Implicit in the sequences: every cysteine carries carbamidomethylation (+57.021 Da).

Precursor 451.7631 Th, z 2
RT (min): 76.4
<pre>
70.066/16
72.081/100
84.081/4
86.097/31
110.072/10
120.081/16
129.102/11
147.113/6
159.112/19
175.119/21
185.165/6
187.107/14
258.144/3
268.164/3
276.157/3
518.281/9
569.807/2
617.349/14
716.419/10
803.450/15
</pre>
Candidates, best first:
1. VSVVLEEK, tentative, 50%
2. VSVVIEEK, tentative, 50%
These differ only by I and L, which have the same mass.
Precursor neutral mass: 901.512 Da
Fragment matches, taking the likeliest candidate:
  147.113 y1
  276.157 y2
  518.281 y4
  617.349 y5
  716.419 y6
  803.450 y7
  187.107 b2
  129.102 y1-H2O
  258.144 y2-H2O
  268.164 b3-H2O
  159.112 a2
  72.081 imm V
  84.081 imm K-NH3
  86.097 imm L/I

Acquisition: The biological material was derived from Pseudomonas putida KT2440. Sample conditions: strain: PaW85 (KT2440 isogenic); material: whole cells; genotype: truA deletion; medium: M9 glucose + casamino acids; time: mid-log phase. The sample was digested using trypsin. What were the spectra measured on? LTQ Orbitrap XL.